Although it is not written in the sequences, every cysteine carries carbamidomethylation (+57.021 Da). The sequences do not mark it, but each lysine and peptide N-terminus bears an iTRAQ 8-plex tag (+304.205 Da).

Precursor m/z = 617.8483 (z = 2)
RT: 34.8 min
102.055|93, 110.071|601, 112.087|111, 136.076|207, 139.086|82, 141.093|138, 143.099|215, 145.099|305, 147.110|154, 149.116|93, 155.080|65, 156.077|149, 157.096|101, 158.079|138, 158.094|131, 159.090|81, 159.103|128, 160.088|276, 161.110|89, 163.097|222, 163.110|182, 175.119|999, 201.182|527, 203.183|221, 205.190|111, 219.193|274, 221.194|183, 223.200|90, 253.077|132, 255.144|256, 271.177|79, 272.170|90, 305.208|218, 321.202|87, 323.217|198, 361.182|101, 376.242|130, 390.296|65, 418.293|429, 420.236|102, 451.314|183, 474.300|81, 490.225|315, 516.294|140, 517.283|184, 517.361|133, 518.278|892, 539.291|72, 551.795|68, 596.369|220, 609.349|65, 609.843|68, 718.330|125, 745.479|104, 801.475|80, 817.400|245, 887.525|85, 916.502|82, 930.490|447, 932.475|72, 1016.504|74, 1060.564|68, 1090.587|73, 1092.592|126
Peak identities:
m/z 175.119: y(1)
m/z 418.293: b(1)
m/z 490.225: y(4)
m/z 817.400: y(7)
m/z 305.208: cleaved tag
m/z 517.361: b(2)
m/z 158.094: y(1)-NH3
m/z 718.330: y(6)
m/z 112.087: immonium R-NH3
m/z 745.479: b(4)
m/z 361.182: y(3)
m/z 102.055: immonium E
m/z 1060.564: b(7)
m/z 390.296: a(1)
What it could be:
- LVLDEADR (high)
PTMs: only the fixed ones
Calculated mass: 1233.6872 Da
Precursor mass error: -4.1 ppm
Bond coverage: 5 of 7
Precursor neutral mass: 1233.682 Da
Peptide ends: one end was not made by the enzyme

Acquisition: The sample under study is from Penaeus vannamei. Shrimp (Penaeus vannamei) were injected with dsRNA against interferon regulatory factor (PvIRF) or control EGFP dsRNA, then infected with white spot syndrome virus 12 h later. Hepatopancreas was collected 12 h after infection, pooled into three subgroups per group, and profiled by iTRAQ quantitative proteomics. Recorded for this sample: material: hepatopancreas; treatment: white spot syndrome virus infection; time: 12 h post infection. Digestion of the proteins employed trypsin. The measurements were made on Q Exactive HF.